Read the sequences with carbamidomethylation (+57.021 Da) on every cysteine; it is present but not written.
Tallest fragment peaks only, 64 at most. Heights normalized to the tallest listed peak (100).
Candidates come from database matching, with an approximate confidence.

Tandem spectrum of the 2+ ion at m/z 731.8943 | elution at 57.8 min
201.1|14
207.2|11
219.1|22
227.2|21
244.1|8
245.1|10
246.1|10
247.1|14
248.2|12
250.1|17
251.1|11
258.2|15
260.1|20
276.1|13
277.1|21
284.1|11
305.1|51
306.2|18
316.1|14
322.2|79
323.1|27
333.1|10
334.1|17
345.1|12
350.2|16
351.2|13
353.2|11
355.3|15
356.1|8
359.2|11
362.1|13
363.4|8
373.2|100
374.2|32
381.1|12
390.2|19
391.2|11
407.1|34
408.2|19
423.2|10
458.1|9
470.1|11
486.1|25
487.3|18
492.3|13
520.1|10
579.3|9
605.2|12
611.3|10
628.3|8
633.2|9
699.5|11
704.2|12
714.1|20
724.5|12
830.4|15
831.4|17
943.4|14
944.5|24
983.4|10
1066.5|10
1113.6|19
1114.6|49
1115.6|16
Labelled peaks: 276.1 = y2, 373.2 = y3, 486.1 = y4, 699.5 = y6, 830.4 = y7, 943.4 = y8, 1113.6 = y10, 407.1 = b3, 633.2 = b5, 322.2 = a2, 492.3 = a4, 350.2 = b2 or y6^2, 374.2 = y3 M+1
Peptide: WYGLIMNVLPEK 99%
PTMs: none
Monoisotopic mass: 1461.7690 Da
Error: +3.4 ppm
Bond coverage: 8 of 11
Protein: Uncharacterized protein YyaQ (yyaQ, P37507)
Neutral mass: 1461.774 Da

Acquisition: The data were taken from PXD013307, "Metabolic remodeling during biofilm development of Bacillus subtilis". Organism of origin: Bacillus subtilis subsp. subtilis NCIB 3610 = ATCC 6051 = DSM 10. Recorded for this sample: strain: NCIB 3610; material: pellicle biofilm cells; time: 32 h. Proteins were cut into peptides with trypsin. Fragmentation method: HCD. Fragment tolerance: 0.5 m/z.